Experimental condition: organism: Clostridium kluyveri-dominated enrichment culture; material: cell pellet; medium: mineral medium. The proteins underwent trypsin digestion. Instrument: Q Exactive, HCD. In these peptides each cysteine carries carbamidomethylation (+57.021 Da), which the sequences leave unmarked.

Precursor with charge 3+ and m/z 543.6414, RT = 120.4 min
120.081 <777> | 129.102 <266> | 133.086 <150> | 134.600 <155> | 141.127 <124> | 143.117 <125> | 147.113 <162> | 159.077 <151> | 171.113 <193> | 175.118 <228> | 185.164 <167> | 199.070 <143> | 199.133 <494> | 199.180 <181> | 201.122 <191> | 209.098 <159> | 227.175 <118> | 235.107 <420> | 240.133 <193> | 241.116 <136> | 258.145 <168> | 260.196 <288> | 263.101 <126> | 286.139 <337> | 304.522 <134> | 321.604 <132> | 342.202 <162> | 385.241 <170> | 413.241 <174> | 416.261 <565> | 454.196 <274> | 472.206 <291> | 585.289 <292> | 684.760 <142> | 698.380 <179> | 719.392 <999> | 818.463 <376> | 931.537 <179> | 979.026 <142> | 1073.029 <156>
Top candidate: DGIADIILVGSESVIK
Confidence: 99%
Close rivals: none
Modified residues: none | Mass error: -0.5 ppm | Bonds covered: 8 of 15 | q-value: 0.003 | Order not fixed by the main ion series: D1-I3, A4-D5, G10-V14
Ions assigned: 147.11 = y1; 260.20 = y2; 719.39 = y7; 818.46 = y8; 931.54 = y9; 286.14 = b3; 472.21 = b5; 585.29 = b6; 698.38 = b7; 129.10 = y1-H2O; 454.20 = b5-H2O; 258.15 = a3; 342.20 = int. DII; 413.24 = int. IADI